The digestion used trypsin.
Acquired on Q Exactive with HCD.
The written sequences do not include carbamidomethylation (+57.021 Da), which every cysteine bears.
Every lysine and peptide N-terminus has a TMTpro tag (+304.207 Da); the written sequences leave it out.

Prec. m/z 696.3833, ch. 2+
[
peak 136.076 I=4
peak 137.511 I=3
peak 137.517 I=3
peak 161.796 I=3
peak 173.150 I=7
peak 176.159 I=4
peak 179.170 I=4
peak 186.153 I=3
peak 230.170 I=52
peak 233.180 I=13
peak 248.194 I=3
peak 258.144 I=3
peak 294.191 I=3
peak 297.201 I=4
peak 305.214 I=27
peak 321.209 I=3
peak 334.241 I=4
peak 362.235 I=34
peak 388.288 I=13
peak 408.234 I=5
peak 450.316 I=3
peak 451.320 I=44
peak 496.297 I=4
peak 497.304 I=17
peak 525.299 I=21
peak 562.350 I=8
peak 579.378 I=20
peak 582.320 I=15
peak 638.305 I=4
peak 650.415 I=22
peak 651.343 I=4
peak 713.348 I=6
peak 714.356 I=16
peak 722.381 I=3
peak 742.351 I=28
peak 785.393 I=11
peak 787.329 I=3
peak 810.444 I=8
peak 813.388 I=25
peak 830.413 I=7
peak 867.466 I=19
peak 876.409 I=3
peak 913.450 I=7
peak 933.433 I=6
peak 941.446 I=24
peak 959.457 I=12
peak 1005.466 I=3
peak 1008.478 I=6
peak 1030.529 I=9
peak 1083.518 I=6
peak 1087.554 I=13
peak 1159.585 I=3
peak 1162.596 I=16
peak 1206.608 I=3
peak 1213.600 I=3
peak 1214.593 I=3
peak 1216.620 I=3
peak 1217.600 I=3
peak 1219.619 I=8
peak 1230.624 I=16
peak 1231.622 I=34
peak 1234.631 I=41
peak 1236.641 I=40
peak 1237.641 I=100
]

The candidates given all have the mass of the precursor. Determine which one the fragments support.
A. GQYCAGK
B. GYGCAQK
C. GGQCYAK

GYGCAQK, candidate B.

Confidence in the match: 99%
Fragment matches:
| m/z | ion |
|---|---|
| 451.320 | y1 |
| 362.235 | b1 |
| 742.351 | b4 |
| 305.214 | intact tag |
| 813.388 | b5 |
| 941.446 | b6 |
| 650.415 | y3 |
| 525.299 | b2 |
| 579.378 | y2 |
| 867.466 | y5 |
| 497.304 | a2 |
| 714.356 | a4 |
| 582.320 | b3 |
| 785.393 | a5 |
| 1030.529 | y6 |
| 810.444 | y4 |
| 562.350 | y2-NH3 |
| 913.450 | a6 |
| 334.241 | a1 |
| 136.076 | Y immonium |